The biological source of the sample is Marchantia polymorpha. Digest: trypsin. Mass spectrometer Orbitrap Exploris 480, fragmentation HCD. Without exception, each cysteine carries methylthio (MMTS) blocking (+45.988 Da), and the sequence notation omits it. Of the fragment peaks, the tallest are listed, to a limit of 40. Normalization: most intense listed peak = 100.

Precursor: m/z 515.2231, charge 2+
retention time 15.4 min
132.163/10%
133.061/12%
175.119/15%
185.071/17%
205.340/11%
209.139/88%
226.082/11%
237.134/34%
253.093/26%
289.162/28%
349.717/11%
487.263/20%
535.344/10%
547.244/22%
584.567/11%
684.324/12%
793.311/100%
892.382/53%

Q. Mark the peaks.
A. 175.119 = y(1) | 289.162 = y(2) | 547.244 = y(4) | 793.311 = y(6) | 892.382 = y(7) | 237.134 = b(2) | 209.139 = a(2)

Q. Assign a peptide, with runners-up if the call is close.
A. HVMDEENR (prob. 99%)

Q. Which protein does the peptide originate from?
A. Uncharacterized protein (Mp_4g15120, A0AAF6BA33), residues 1121 to 1128 (other genes whose proteins hold it: 1).

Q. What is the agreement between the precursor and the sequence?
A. Against the calculated m/z of 515.2245, the error is -2.8 ppm.

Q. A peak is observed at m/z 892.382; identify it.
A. The ion at m/z 892.382 is y(7), corresponding to the last 7 residues (VMDEENR), charge 1+.

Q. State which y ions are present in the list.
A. y1, y2, y4, y6 and y7.